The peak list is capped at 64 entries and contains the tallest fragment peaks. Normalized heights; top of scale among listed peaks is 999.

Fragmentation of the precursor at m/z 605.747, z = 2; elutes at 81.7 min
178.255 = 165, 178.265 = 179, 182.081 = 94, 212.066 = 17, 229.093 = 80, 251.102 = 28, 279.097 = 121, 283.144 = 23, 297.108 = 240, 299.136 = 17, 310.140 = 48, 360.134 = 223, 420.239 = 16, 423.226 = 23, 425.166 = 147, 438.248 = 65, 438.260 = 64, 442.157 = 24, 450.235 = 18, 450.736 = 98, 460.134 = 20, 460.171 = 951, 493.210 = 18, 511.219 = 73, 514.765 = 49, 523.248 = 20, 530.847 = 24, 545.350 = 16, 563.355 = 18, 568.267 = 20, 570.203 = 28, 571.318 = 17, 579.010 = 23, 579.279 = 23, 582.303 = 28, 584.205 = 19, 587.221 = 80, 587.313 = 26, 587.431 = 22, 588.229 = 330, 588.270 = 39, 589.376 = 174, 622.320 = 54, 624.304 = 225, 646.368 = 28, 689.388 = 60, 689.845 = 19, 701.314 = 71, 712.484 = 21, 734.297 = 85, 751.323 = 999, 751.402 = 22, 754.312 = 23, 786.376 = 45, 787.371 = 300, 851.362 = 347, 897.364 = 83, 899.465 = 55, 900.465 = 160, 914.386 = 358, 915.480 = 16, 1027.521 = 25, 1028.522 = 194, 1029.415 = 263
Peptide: NNMPFFYDY
Probability correct: 99%
PTMs: none
Share of listed intensity explained: 55%
Bond coverage: 6 of 8
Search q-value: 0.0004
Stretches of unproven order: none
Interpreted peaks: 182.081 = y1, 297.108 = y2, 460.171 = y3, 754.312 = y5, 851.362 = y6, 229.093 = b2, 360.134 = b3, 751.323 = b6, 914.386 = b7, 1029.415 = b8, 279.097 = y2-H2O, 442.157 = y3-H2O, 212.066 = b2-NH3, 734.297 = b6-NH3, 897.364 = b7-NH3
Probably mixed in: SFFEIYNEY, charge 2, m/z 606.27; its peaks: 425.166 = y3, 511.219 = b4, 588.229 = y4, 624.304 = b5, 701.314 = y5, 787.371 = b6

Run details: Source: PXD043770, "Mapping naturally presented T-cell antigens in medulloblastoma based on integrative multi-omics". Sample source (organism): Homo sapiens. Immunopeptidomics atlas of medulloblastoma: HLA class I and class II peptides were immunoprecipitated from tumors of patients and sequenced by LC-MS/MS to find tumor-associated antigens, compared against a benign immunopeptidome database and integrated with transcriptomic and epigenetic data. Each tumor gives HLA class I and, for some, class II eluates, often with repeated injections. Which protease was used? None; the peptides were measured undigested. MS instrument: Orbitrap Fusion Lumos | fragmentation: CID.